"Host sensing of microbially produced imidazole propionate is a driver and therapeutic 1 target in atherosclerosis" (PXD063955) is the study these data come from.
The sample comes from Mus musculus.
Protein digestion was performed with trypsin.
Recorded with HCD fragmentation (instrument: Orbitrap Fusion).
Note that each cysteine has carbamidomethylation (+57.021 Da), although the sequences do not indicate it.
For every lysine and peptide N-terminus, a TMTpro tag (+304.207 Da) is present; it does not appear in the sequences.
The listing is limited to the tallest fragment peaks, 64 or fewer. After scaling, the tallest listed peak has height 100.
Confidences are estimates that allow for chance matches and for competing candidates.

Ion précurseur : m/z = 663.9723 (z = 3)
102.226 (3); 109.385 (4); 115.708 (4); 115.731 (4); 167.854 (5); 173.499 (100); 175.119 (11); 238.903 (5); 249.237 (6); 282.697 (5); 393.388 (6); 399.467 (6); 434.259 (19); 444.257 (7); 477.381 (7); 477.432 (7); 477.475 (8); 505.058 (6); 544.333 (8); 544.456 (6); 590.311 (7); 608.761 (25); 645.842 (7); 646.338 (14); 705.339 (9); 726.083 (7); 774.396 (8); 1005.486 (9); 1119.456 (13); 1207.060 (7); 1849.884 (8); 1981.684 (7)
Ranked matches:
- EPDQPPCCEEPTAR | 90%
Monoisotopic mass: 1988.8893 Da | Share of listed intensity explained: 28% | Neutral mass: 1988.895 Da
Peak labels: 608.761 y(10)(2+) | 434.259 b(1) | 646.338 b(3) | 1119.456 y(9) | 175.119 y(1) | 774.396 b(4) | 444.257 y(4)